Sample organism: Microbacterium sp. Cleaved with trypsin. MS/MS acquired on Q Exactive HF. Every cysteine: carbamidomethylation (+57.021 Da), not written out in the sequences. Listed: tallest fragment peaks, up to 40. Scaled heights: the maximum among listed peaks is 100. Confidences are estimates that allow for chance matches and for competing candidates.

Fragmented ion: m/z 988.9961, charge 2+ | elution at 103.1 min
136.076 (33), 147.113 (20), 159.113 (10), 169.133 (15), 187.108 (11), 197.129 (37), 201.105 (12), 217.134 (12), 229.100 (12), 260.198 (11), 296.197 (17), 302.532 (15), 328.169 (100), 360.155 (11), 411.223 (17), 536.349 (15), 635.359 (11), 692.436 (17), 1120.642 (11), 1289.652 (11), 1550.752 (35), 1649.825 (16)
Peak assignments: 136.08 = immonium Y, 147.11 = y1, 169.13 = PV-CO internal, 197.13 = PV internal, 201.11 = a2, 229.10 = b2, 260.20 = y2, 296.20 = PVV internal, 328.17 = b3, 411.22 = PVVD internal, 536.35 = y4, 692.44 = y6, 1120.64 = y10, 1550.75 = y14, 1649.83 = y15
Hits:
#1 MPVVDDEADDVVGVLYLK - 0.90
Modifications: none | Chemical formula: C88H141N19O30S | Share of listed intensity explained: 82% | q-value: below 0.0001 | Observed mass: 1975.978 Da | Order not fixed by the main ion series: M1-P2, D5-A8, D9-V12, G13-V14, L15-Y16